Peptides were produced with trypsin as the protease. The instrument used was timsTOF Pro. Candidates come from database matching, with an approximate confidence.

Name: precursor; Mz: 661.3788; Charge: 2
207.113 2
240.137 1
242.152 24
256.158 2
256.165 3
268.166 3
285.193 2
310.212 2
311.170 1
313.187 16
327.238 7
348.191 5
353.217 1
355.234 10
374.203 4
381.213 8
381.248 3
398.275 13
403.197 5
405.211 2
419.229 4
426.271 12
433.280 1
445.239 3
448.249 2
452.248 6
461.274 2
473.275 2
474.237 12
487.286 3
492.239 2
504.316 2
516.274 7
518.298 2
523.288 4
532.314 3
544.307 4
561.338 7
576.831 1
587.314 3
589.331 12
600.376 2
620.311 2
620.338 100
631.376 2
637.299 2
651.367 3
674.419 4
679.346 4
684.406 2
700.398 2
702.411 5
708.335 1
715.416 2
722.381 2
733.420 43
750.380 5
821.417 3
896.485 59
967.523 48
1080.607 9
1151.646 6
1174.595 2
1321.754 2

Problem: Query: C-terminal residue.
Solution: Residue: lysine (K).

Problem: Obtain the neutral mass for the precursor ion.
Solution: It comes to 1320.743 Da, via (m/z − 1.00728) × 2.

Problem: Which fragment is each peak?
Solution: 381.213 (y3), 452.248 (y4), 523.288 (y5), 620.338 (y6), 733.420 (y7), 896.485 (y8), 967.523 (y9), 1080.607 (y10), 1151.646 (y11), 242.152 (b3), 355.234 (b4), 426.271 (b5), 589.331 (b6), 702.411 (b7), 684.406 (b7-H2O), 327.238 (a4), 398.275 (a5), 561.338 (a6), 674.419 (a7), 1321.754 (p), 256.165 (int ALA), 348.191 (int LAY), 353.217 (int LPAA), 403.197 (int PAAY), 419.229 (int ALAY), 461.274 (int LAYL), 474.237 (int PAAYA)

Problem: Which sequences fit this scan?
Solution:
#1 GIALAYLPAAYAK 0.99

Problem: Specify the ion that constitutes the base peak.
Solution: m/z 620.338 is assigned as y6, that is, the last 6 residues (PAAYAK), charge 1+.